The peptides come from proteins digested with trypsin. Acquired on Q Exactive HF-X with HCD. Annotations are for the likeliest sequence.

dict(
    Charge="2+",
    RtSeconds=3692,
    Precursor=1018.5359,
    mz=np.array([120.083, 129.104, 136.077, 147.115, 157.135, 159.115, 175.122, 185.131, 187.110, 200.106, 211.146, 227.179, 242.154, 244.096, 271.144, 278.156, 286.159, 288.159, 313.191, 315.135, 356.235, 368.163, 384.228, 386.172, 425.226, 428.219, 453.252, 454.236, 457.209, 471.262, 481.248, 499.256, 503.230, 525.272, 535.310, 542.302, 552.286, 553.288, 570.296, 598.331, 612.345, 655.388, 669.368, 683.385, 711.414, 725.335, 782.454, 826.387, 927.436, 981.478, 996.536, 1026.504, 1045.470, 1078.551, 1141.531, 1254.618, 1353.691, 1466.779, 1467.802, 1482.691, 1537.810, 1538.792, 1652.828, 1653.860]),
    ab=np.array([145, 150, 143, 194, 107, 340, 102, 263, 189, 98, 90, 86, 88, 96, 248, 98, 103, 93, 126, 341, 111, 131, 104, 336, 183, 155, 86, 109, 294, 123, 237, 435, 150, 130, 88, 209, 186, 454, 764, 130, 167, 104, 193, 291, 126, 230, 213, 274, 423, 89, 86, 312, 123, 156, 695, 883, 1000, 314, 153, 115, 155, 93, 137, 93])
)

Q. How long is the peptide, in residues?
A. 21 residues in total.

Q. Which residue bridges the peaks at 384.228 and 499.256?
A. Gap: 115.028 | Match: aspartate (D) | Residue mass: 115.027

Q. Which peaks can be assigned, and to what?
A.
147.115 y1 +K
278.156 y2 +M
425.226 y3 +F
553.288 y5 +GA
725.335 y7 +GD
826.387 y8 +T
927.436 y9 +T
1026.504 y10 +V
1141.531 y11 +D
1254.618 y12 +L
1353.691 y13 +V
1466.779 y14 +I
1537.810 y15 +A
1652.828 y16 +D
185.131 b2 +IA
313.191 b4 +AG
384.228 b5 +A
499.256 b6 +D
570.296 b7 +A
683.385 b8 +I
782.454 b9 +V
129.104 y1-H2O
481.248 b6-H2O
552.286 b7-H2O
157.135 a2
356.235 a5
471.262 a6
542.302 a7
655.388 a8
200.106 AAG internal
244.096 GAD internal
271.144 AAGA internal
315.135 AGAD internal
120.083 immonium F

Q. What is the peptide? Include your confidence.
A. IAAGADAIVLDVTTGDGAFMK (firm)

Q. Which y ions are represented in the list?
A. y1, y2, y3, y5, y7, y8, y9, y10, y11, y12, y13, y14, y15 and y16.

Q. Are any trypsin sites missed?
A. The peptide contains none.

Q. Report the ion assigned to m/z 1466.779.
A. That peak, m/z 1466.779, is y14: the last 14 residues (IVLDVTTGDGAFMK), charge 1+.